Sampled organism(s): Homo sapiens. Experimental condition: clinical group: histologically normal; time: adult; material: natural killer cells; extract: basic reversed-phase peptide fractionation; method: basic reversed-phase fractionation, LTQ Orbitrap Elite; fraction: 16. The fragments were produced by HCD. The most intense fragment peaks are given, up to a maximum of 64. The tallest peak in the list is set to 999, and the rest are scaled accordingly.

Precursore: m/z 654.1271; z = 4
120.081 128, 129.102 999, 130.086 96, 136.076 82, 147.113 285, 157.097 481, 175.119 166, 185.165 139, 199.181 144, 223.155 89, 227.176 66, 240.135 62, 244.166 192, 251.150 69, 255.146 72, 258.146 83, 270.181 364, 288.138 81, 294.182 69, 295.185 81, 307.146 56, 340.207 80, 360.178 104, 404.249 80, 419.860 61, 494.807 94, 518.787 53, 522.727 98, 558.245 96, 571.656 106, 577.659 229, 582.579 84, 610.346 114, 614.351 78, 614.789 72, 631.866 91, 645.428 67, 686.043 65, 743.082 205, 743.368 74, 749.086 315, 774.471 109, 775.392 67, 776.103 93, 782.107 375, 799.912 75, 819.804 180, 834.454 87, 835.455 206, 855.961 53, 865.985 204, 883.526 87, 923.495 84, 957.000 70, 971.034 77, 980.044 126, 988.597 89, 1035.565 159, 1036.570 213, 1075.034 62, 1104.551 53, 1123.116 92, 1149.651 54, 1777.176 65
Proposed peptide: [+43.0058]-ILVGTKLDLRDDKDTIEKLKEK
Estimated probability: 99%
PTMs: carbamylation on the N-terminus
Mass error: +1.7 ppm
Matched intensity: 54%
Stretches of unproven order: G4-K6, L9-D14, T15-I16, K18-L19, K20-E21
Matched peaks:
129.102 → a1
130.086 → y1-17
147.113 → y1
157.097 → b1
258.146 → y2-18
270.181 → b2
404.249 → y3
494.807 → y8^2
577.659 → y14^3
645.428 → y5
749.086 → y19^3
774.471 → y6
782.107 → y20^3
819.804 → y21^3
865.985 → y14^2
883.526 → b8
923.495 → y15^2
971.034 → y16-18^2
980.044 → y16^2
988.597 → y8
1035.565 → y17-17^2
1123.116 → y19^2